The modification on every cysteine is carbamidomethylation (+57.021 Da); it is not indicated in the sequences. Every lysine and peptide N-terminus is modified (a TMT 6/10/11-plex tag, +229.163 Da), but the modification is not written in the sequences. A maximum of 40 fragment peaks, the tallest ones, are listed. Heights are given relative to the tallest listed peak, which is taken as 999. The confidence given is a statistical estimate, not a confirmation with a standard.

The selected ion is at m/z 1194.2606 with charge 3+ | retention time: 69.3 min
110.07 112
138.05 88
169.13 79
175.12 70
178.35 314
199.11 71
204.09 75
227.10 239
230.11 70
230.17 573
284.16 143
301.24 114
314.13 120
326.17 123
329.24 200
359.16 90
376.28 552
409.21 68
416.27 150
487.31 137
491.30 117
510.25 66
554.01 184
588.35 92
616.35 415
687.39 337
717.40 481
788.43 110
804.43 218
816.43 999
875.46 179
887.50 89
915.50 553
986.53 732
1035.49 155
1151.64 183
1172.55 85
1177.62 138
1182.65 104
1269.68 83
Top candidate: VSAEAEVAPVSPEVTQEVVEEHCASPEDK
Reliability: firm
Calculated mass: 3579.7656 Da
Intensity explained: 86%
Bonds covered: 17 of 28
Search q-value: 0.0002
Protein: Microtubule-associated protein 1B (MAP1B, P46821)
Residues: 1288-1316
Species: Homo sapiens
Measured neutral mass: 3579.760 Da
Residues the ladder does not order: P9-V10, P12-E21, P26-E27
Interpreted peaks: 110.07 imm. H; 199.11 internal-PE-CO; 227.10 internal-PE; 230.11 internal-TQ; 230.17 intact tag; 284.16 internal-PVS; 301.24 a1; 314.13 internal-SPE; 326.17 internal-PEV; 329.24 b1; 359.16 internal-TQE; 376.28 y1; 416.27 b2; 487.31 b3; 491.30 y2; 510.25 internal-PVSPE; 588.35 a4; 616.35 b4; 687.39 b5; 717.40 y4; 788.43 a6; 804.43 y5; 816.43 b6; 875.46 y6; 887.50 a7; 915.50 b7; 986.53 b8; 1035.49 y7; 1172.55 y8; 1182.65 b10; 1269.68 b11

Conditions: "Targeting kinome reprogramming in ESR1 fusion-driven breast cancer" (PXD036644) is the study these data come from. The study's record names Homo sapiens and Mus musculus. Conditions of this sample: material: patient-derived xenograft tumor; clinical group: ER-positive breast cancer; fraction: 05. The protein sample was treated with trypsin for digestion. The measurements used LTQ Orbitrap as the mass spectrometer and HCD for fragmentation.